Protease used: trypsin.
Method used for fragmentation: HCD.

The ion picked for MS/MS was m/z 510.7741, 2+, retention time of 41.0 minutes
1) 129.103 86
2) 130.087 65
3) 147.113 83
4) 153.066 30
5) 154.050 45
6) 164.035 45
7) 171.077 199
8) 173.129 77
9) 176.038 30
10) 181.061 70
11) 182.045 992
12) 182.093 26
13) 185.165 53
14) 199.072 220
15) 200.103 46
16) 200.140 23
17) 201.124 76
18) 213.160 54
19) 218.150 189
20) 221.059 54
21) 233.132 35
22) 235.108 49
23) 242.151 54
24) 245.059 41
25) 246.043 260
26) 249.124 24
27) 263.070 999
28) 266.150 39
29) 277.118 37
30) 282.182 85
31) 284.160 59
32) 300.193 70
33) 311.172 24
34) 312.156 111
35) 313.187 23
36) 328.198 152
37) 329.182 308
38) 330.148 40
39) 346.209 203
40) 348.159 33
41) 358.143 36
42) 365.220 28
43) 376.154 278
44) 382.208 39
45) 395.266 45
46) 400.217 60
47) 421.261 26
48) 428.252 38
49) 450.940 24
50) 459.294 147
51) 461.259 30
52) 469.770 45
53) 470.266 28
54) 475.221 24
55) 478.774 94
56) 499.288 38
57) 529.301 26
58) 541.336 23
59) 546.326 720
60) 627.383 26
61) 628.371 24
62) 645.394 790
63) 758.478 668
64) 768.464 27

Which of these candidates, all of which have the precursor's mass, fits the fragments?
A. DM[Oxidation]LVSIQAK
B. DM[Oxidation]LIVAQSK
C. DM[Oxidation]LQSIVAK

A; DM[Oxidation]LVSIQAK. Compare the matched b and y ions: 10 for A, 5 for B and 6 for C.

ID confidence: 0.99
Fragment annotation: 129.103 = y1-H2O; 130.087 = y1-NH3; 147.113 = y1; 185.165 = internal LV-CO; 199.072 = b2-CH4SO; 200.103 = internal QA; 200.140 = y2-H2O; 201.124 = y2-NH3; 213.160 = internal LV; 218.150 = y2; 242.151 = internal IQ; 245.059 = b2-H2O; 263.070 = b2; 282.182 = internal LVS-H2O; 300.193 = internal LVS; 312.156 = b3-CH4SO; 313.187 = internal IQA; 328.198 = y3-H2O; 329.182 = y3-NH3; 346.209 = y3; 348.159 = a3; 358.143 = b3-H2O; 376.154 = b3; 400.217 = internal SIQA; 428.252 = internal VSIQ; 459.294 = y4; 475.221 = b4; 478.774 = precursor-CH4SO^2+; 529.301 = y5-NH3; 546.326 = y5; 627.383 = y6-H2O; 628.371 = y6-NH3; 645.394 = y6; 758.478 = y7